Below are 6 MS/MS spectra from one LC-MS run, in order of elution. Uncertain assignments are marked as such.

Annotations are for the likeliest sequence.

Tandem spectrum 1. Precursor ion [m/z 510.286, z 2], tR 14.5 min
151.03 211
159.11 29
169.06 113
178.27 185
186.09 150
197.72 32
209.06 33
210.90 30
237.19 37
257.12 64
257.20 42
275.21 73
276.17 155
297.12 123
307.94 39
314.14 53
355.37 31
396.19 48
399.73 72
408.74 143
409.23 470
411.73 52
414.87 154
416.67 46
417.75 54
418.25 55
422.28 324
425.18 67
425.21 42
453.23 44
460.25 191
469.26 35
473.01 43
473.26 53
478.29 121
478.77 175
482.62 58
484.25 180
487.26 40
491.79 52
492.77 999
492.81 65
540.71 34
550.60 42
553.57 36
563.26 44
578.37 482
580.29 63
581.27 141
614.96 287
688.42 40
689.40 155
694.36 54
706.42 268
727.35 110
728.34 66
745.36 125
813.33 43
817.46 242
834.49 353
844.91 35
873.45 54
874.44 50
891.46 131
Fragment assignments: {"275.21": "y2", "422.28": "y3", "578.37": "y5", "706.42": "y6", "834.49": "y7", "417.75": "y7²⁺", "186.09": "b2", "314.14": "b3", "745.36": "b7", "873.45": "b8", "257.20": "y2-H2O", "689.40": "y6-NH3", "817.46": "y7-NH3", "409.23": "y7-NH3²⁺", "473.26": "y8-NH3²⁺", "169.06": "b2-NH3", "297.12": "b3-NH3", "425.18": "b4-NH3", "580.29": "b6-H2O", "581.27": "b6-NH3", "727.35": "b7-H2O", "728.34": "b7-NH3", "257.12": "internal-QQ", "276.17": "internal-FK", "418.25": "y7²⁺ 13C"}
Matches:
* GQQQGVFKK 99%

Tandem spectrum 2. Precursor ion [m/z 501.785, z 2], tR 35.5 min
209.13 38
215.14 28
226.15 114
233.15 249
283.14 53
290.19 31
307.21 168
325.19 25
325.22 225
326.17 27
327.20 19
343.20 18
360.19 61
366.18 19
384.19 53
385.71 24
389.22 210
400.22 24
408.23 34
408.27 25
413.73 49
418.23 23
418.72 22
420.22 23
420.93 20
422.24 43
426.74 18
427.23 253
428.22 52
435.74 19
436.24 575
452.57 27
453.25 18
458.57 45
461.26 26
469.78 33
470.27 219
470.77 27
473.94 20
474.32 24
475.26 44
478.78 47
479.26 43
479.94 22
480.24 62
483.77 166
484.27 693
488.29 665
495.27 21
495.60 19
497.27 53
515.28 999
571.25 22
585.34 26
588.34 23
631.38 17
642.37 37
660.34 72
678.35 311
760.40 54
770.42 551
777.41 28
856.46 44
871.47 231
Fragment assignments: {"233.15": "y2", "418.23": "y4", "515.28": "y5", "678.35": "y6", "777.41": "y7", "226.15": "b2", "325.22": "b3", "488.29": "b4", "585.34": "b5", "642.37": "b6", "770.42": "b7", "385.71": "b7²⁺", "871.47": "b8", "436.24": "b8²⁺", "215.14": "y2-H2O", "343.20": "y3-H2O", "400.22": "y4-H2O", "497.27": "y5-H2O", "660.34": "y6-H2O", "856.46": "y8-H2O", "209.13": "b2-NH3", "307.21": "b3-H2O", "470.27": "b4-H2O", "427.23": "b8-H2O²⁺", "283.14": "internal-PGQ", "360.19": "internal-PVY", "384.19": "internal-PGQT"}
Matches:
* KPVYPGQTL 99%

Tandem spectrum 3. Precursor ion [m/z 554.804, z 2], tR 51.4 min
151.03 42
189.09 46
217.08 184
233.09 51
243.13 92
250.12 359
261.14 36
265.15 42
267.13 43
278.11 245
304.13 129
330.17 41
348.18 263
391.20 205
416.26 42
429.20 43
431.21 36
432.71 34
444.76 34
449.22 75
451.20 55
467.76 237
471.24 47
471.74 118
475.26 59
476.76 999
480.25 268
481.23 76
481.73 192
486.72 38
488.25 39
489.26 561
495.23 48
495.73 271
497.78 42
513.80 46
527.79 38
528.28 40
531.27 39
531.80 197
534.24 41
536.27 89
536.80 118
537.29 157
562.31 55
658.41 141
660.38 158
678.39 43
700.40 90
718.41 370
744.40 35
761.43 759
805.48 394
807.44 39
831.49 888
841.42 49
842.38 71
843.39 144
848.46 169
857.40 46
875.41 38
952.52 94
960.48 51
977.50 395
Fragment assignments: {"261.14": "y2", "348.18": "y3", "449.22": "y4", "562.31": "y5", "718.41": "y6", "831.49": "y7", "497.78": "y8²⁺", "278.11": "b2", "391.20": "b3", "660.38": "b5", "761.43": "b6", "848.46": "b7", "977.50": "b8", "489.26": "b8²⁺", "243.13": "y2-H2O", "330.17": "y3-H2O", "431.21": "y4-H2O", "700.40": "y6-H2O", "744.40": "b6-NH3", "960.48": "b8-NH3", "480.25": "b8-H2O²⁺", "250.12": "a2", "189.09": "internal-TS", "217.08": "internal-SE"}
Matches:
* NYIRITSEI 99%

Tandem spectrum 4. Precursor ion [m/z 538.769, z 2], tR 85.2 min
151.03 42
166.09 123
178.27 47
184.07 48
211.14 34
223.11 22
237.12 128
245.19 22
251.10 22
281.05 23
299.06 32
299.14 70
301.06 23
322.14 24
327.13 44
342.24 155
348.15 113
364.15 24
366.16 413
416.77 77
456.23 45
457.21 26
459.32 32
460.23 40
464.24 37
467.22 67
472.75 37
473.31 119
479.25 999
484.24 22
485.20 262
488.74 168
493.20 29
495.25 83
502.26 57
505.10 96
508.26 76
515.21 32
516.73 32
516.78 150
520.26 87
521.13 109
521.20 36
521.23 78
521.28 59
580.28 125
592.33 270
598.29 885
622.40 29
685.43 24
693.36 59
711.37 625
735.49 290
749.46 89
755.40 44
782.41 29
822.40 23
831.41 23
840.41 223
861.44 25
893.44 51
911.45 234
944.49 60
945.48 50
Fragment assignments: {"166.09": "y1", "237.12": "y2", "366.16": "y3", "479.25": "y4", "592.33": "y5", "755.40": "y6", "251.10": "b2", "322.14": "b3", "485.20": "b4", "598.29": "b5", "711.37": "b6", "840.41": "b7", "911.45": "b8", "348.15": "y3-H2O", "580.28": "b5-H2O", "693.36": "b6-H2O", "822.40": "b7-H2O", "893.44": "b8-H2O", "223.11": "a2", "457.21": "a4"}
Matches:
* SYAYILEAF 99%

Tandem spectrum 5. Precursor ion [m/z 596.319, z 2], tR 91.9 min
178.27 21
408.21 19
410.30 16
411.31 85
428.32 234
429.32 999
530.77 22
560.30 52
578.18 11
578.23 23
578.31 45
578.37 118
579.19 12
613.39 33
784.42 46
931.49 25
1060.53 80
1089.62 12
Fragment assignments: {"408.21": "y3", "784.42": "b7", "931.49": "b8", "1060.53": "b9"}
Matches:
* LPYPEAIFEL 45%
* LPYPEAIFEI 45%
Mass alone cannot separate the I and L versions.

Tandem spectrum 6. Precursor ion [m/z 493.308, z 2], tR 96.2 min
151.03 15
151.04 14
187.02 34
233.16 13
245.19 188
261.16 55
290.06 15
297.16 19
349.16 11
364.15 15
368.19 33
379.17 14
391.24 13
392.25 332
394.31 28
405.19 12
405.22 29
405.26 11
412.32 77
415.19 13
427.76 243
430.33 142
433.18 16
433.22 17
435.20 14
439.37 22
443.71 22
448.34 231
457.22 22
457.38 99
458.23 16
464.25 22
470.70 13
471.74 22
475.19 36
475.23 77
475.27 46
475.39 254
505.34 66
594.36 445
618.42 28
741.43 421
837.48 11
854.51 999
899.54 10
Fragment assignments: {"245.19": "y2", "392.25": "y3", "505.34": "y4", "618.42": "y5", "368.19": "b4", "594.36": "b6", "741.43": "b7", "854.51": "b8", "464.25": "b5-NH3", "837.48": "b8-NH3", "233.16": "internal-LF-CO", "261.16": "internal-LF", "297.16": "internal-PAQ"}
Matches:
* APAQLLFLL 98%

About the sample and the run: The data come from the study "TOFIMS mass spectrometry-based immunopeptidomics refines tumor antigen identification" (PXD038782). The sample was taken from Homo sapiens. The study implements ion mobility timsTOF mass spectrometry for immunopeptidomics of HLA-presented peptides and compares it with orbitrap-based immunopeptidomics on benign and malignant primary samples of solid tissue and hematological origin. Benign tissue immunopeptidomes were used to build reference databases and to identify tumor antigens. HLA class I and II immunoaffinity purification (W6/32, Tü39, L243); peptides analysed in technical replicates on nanoElute-timsTOF Pro in PASEF mode with CID, or on Ultimate 3000-Orbitrap Fusion Lumos with CID/HCD, 90 min gradient. Conditions of this sample: extract: HLA ligand immunoaffinity purification; method: Orbitrap Fusion Lumos DDA. Protease: none. Fragmentation technique: CID.